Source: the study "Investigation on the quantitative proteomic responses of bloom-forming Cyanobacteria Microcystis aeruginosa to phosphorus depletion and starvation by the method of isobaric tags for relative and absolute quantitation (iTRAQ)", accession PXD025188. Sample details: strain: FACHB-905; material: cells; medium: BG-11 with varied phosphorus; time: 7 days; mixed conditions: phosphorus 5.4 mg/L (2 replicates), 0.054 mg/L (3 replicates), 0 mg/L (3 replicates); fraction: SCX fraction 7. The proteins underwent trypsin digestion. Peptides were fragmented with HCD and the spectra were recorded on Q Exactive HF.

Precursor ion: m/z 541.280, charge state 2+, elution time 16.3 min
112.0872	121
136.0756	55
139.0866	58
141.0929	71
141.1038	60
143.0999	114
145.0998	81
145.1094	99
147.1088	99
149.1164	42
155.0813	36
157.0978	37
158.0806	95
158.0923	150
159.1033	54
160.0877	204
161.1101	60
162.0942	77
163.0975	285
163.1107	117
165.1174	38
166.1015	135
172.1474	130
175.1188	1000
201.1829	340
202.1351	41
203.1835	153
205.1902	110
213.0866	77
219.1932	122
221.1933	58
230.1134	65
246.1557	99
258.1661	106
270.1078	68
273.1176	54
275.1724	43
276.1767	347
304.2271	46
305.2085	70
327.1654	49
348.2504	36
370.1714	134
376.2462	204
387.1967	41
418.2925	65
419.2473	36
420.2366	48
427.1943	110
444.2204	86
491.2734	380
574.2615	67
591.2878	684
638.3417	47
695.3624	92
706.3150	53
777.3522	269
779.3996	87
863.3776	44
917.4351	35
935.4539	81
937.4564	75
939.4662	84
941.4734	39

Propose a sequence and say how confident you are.
(itraq8)-ADFGPDR
Posterior probability: 0.98

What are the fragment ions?
imm. R-NH3: 112.0872
y(1)-NH3: 158.0923
y(1): 175.1188
internal GPD: 270.1078
y(2)-NH3: 273.1176
cleaved tag: 305.2085
a(1): 348.2504
y(3)-NH3: 370.1714
b(1): 376.2462
y(3): 387.1967
y(4)-NH3: 427.1943
y(4): 444.2204
b(2): 491.2734
y(5)-NH3: 574.2615
y(5): 591.2878
b(3): 638.3417
b(4): 695.3624
y(6): 706.3150

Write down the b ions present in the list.
b1, b2, b3 and b4.

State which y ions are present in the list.
y1, y3, y4, y5 and y6.

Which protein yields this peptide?
Uncharacterized protein (MAE_04710, B0JNC9), residues 360 to 366.